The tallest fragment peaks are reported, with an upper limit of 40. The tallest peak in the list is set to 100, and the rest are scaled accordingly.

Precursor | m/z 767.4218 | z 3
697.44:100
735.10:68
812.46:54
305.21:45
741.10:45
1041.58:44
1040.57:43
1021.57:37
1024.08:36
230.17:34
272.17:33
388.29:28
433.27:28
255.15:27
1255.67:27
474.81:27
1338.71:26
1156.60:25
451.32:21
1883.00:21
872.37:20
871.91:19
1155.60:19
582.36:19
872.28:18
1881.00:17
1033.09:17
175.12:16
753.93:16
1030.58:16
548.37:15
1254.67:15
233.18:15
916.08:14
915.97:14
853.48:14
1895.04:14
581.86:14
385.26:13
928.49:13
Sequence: (tmtpro)-QK(tmtpro)T(ph)VDIDDAQILPR (high)
Modified residues: a TMTpro tag on the N-terminus, a TMTpro tag on K2 and phosphorylation on T3
Formula: C85[13C]14H169N22[15N]4O33P
Calculated mass: 2299.2434 Da
Precursor error: +0.1 ppm
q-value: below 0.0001
Observed mass: 2299.244 Da
Matched peaks: {"y1": 175.12, "y2-17": 255.15, "y2": 272.17, "intact tag": 305.21, "y3": 385.26, "b1": 433.27, "b3-98^2": 474.81, "b5-98^2": 581.86, "b5-98^2 13C": 582.36, "y6": 697.44, "y7": 812.46, "y9": 1040.57, "y9 13C": 1041.58, "y10": 1155.60, "y10 13C": 1156.60, "y11": 1254.67}

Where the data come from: Sample species: Homo sapiens. The sample: material: cortical organoids. Enzymatic digestion was performed using trypsin. Acquired on Orbitrap Fusion Lumos with HCD.